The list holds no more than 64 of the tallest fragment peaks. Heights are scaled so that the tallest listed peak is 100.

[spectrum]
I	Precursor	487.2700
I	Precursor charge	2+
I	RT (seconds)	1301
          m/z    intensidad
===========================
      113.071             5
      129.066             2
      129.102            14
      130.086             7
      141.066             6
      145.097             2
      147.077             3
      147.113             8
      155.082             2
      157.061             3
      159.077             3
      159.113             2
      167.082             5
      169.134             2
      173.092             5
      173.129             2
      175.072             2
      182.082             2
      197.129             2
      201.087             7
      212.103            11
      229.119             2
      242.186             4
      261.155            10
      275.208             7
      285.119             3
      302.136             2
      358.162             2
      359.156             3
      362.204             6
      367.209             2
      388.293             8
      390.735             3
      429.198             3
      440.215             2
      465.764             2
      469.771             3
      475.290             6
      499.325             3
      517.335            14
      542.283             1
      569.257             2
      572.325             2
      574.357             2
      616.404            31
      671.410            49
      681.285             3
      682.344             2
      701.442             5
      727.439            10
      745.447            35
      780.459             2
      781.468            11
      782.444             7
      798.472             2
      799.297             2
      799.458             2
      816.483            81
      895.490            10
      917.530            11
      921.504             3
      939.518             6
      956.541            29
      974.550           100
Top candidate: SSQPVLSQK, probability 99%
Calculated mass: 972.5240 Da
Error: +1.5 ppm
From protein: Histone-lysine N-methyltransferase 2D (KMT2D, O14686)
Protein positions: 3372-3380
Taxon: Homo sapiens
Residues whose order the peaks leave open: S7-Q8
Ions assigned: {"y1": 147.113, "y3": 362.204, "y4": 475.290, "y5": 574.357, "y6": 671.410, "b2": 175.072, "y1-H2O": 129.102, "y1-NH3": 130.086, "y7-NH3": 782.444, "b2-H2O": 157.061, "b3-H2O": 285.119, "b7-NH3": 682.344, "a2": 147.077}
Looks chimeric with: GTAEVELKK [z=2] - b2 159.077, y2 275.208, b4 359.156, y3 388.293, y4 517.335, y5 616.404, y6 745.447, y7 816.483, y8 917.530

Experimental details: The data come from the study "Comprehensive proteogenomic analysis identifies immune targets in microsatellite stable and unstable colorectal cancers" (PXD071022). The analysed material came from Homo sapiens. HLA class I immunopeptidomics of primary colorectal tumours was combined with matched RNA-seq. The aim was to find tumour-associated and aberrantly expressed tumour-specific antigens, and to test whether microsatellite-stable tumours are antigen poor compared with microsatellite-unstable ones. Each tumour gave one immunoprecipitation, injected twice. Experimental condition: material: primary tumor tissue (colon); clinical group: colorectal adenocarcinoma; extract: HLA class I peptides (W6/32 immunoprecipitation). Undigested sample; no protease applied. MS instrument: Orbitrap Ascend.